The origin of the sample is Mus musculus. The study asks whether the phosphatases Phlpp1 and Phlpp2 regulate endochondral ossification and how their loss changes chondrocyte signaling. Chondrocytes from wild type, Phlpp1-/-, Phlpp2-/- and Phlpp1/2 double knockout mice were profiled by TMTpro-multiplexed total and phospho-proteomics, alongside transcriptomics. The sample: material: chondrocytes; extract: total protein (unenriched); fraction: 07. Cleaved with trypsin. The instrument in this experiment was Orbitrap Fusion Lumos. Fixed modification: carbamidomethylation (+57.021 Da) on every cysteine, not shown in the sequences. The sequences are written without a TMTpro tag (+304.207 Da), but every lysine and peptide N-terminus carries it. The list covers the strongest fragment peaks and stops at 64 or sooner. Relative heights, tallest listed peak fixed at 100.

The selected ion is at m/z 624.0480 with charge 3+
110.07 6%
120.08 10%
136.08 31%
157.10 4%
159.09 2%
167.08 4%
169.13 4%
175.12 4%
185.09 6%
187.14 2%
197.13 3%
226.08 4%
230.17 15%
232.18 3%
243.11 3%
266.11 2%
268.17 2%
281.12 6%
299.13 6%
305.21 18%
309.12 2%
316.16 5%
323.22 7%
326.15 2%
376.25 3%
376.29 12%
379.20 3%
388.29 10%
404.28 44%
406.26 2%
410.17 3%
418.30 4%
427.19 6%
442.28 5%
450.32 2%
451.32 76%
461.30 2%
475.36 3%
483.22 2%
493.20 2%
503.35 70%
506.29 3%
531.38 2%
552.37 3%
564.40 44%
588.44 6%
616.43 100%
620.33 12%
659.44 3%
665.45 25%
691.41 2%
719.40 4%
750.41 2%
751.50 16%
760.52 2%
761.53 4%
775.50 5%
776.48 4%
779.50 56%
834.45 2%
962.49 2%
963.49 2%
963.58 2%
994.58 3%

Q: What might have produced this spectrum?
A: VVLYPSNQTLK
Confidence: 99%
Also possible: none

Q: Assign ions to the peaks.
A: 616.43 [b3]; 451.32 [y1]; 503.35 [b2]; 779.50 [b4]; 404.28 [b1]; 564.40 [y2]; 136.08 [Imm-Y]; 665.45 [y3]; 305.21 [whole tag]; 751.50 [a4]; 376.29 [a1]; 427.19 [PSNQ internal]; 299.13 [PSN internal]; 588.44 [a3]; 281.12 [PSN-H2O internal]; 185.09 [PS internal]; 775.50 [y4-H2O]; 167.08 [PS-H2O internal]; 157.10 [PS-CO internal]; 776.48 [y4-NH3]; 243.11 [NQ internal]; 475.36 [a2]; 994.58 [y6]; 963.58 [b6]
Likely co-fragmented peptide: SNNVNEFPVLK, 3+, precursor 623.70. Ions: 506.29 [b2]; 620.33 [b3]; 719.40 [b4]; 760.52 [y4]; 962.49 [b6]